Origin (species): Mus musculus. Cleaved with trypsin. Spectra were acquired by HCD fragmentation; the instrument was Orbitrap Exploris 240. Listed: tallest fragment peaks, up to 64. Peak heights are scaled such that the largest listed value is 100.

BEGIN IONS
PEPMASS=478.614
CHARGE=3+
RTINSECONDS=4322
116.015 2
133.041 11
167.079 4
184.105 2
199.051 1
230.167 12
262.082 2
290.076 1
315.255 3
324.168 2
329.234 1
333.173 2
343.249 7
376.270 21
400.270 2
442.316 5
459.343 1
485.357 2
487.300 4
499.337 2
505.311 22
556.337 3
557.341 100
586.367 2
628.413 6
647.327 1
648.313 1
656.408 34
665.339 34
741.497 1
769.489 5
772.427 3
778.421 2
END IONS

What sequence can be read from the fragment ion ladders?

Charge 3+ and m/z 478.614 put the neutral mass of the precursor at 1432.820 Da.

Starting from water plus a proton (19.018), the y series reads from the C-terminus:
y1 376.270: +357.252 = K(+229.16)
y2 505.311: +129.041 = E
y3 665.339: +160.028 = C(+57.02)
y4 778.421: +113.082 = L/I
Intact peptide (MH+) less the final y ion: 655.41 = a stretch of undetermined residues

b ladder (N-terminus first), start = proton (1.007):
b1 343.249: +342.242 = L/I with the terminal +229.16
b2 442.316: +99.067 = V
b3 557.341: +115.025 = D
b4 656.408: +99.067 = V
b5 769.489: +113.081 = L/I
Going from the last b ion to the whole peptide (MH+ minus water): 646.33 = a stretch of undetermined residues

The peptide (tmt)-LVDVIC(cam)EK(tmt) is the match, with a theoretical mass of 1432.837 Da. The ladders do not distinguish L from I.

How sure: 0.99
Identified fragments:
133.041 immonium C(cam)
230.167 intact tag
262.082 int. C(cam)E-CO
290.076 int. C(cam)E
315.255 a1
324.168 y3-H2O²⁺
333.173 y3²⁺
343.249 b1
376.270 y1
442.316 b2
487.300 y2-H2O
505.311 y2
557.341 b3
628.413 a4
647.327 y3-H2O
648.313 y3-NH3
656.408 b4
665.339 y3
741.497 a5
769.489 b5
778.421 y4